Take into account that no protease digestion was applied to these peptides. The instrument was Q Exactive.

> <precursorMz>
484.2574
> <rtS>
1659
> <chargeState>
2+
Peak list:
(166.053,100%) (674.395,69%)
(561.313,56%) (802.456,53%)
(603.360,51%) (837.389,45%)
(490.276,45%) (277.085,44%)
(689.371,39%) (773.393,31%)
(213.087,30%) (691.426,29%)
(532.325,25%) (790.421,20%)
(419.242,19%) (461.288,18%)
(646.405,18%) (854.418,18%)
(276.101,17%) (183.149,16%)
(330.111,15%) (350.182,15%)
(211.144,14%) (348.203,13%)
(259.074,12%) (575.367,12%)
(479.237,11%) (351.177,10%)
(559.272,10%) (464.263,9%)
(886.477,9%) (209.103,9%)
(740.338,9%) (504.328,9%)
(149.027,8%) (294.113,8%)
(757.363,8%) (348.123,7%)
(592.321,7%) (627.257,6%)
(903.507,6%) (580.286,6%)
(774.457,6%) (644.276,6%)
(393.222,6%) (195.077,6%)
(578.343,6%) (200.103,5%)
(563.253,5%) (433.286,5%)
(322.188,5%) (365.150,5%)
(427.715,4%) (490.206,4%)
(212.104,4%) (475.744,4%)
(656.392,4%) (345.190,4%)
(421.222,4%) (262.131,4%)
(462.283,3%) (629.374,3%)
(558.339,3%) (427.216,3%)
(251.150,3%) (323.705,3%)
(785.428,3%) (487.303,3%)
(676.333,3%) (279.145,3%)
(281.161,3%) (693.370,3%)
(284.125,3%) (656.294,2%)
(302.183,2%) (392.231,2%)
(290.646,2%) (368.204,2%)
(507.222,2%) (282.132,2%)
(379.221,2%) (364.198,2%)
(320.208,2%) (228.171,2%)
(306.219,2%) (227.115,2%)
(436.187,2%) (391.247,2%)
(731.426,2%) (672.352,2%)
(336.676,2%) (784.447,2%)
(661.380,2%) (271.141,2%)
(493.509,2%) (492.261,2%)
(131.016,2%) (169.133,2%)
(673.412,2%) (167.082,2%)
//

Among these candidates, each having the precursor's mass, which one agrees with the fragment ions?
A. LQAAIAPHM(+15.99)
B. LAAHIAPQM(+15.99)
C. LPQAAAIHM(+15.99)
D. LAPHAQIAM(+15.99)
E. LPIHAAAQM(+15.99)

Option E. Matched b and y fragment ions: 4 for A, 7 for B, 6 for C, 7 for D and 16 for E.

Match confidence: confident
Identified fragments: y1 +M(+15.99) = 166.053, y2 +Q = 294.113, y3 +A = 365.150, y4 +A = 436.187, y5 +A = 507.222, y6 +H = 644.276, y7 +I = 757.363, y8 +P = 854.418, y8^2+ = 427.715, b2 +LP = 211.144, b4 +IH = 461.288, b5 +A = 532.325, b6 +A = 603.360, b6^2+ = 302.183, b7 +A = 674.395, b8 +Q = 802.456, y2-H2O = 276.101, y2-NH3 = 277.085, y3-NH3 = 348.123, y6-CH4SO = 580.286, y6-NH3 = 627.257, y7-CH4SO = 693.370, y7-NH3 = 740.338, y8-CH4SO = 790.421, y8-NH3 = 837.389, b3-H2O = 306.219, b7-H2O = 656.392, b8-H2O = 784.447, b8-NH3 = 785.428, b8-NH3^2+ = 393.222, a2 = 183.149, a5 = 504.328, a6 = 575.367, a7 = 646.405, a8 = 774.457, precursor-NH3^2+ = 475.744, internal-AQ = 200.103, internal-HA = 209.103, internal-IH = 251.150, internal-AAQ = 271.141, internal-IHA = 322.188, internal-PIH = 348.203, internal-HAAA = 351.177, internal-PIHA = 419.242, internal-PIHAA = 490.276, internal-PIHAAA = 561.313